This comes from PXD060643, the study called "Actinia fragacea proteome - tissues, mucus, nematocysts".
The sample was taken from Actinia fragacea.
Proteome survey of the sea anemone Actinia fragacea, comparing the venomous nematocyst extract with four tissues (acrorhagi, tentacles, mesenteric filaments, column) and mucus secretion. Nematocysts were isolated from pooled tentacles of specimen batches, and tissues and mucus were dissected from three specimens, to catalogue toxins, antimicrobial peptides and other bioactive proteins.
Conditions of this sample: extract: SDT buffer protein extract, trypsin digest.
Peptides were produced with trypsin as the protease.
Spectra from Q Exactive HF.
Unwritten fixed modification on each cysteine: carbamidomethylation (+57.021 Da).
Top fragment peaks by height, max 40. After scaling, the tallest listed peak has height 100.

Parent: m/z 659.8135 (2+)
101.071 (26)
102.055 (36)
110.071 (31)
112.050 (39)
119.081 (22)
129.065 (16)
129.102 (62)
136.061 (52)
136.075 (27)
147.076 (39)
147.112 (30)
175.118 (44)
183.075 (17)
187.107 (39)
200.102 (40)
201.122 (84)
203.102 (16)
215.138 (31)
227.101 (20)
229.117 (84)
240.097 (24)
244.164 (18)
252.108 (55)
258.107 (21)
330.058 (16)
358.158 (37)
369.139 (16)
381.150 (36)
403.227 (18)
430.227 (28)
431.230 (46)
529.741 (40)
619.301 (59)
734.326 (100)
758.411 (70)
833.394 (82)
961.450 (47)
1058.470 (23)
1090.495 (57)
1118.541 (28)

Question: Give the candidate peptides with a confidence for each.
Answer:
- VEEQVDSEIDR	firm, 99%

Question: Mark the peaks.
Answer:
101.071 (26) [immonium Q]
102.055 (36) [immonium E]
110.071 (31) [?]
112.050 (39) [?]
119.081 (22) [?]
129.065 (16) [?]
129.102 (62) [?]
136.061 (52) [?]
136.075 (27) [?]
147.076 (39) [?]
147.112 (30) [?]
175.118 (44) [y1]
183.075 (17) [?]
187.107 (39) [?]
200.102 (40) [?]
201.122 (84) [a2]
203.102 (16) [?]
215.138 (31) [?]
227.101 (20) [?]
229.117 (84) [b2]
240.097 (24) [?]
244.164 (18) [?]
252.108 (55) [?]
258.107 (21) [?]
330.058 (16) [?]
358.158 (37) [b3]
369.139 (16) [?]
381.150 (36) [?]
403.227 (18) [y3]
430.227 (28) [?]
431.230 (46) [?]
529.741 (40) [?]
619.301 (59) [y5]
734.326 (100) [y6]
758.411 (70) [?]
833.394 (82) [y7]
961.450 (47) [y8]
1058.470 (23) [?]
1090.495 (57) [y9]
1118.541 (28) [?]

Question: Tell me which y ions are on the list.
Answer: y1, y3, y5, y6, y7, y8 and y9.

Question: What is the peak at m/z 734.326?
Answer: That peak, m/z 734.326, is y6: the last 6 residues (DSEIDR), charge 1+.

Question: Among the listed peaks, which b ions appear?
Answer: b2 and b3.

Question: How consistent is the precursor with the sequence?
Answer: Calc. m/z 659.8097, error +5.8 ppm.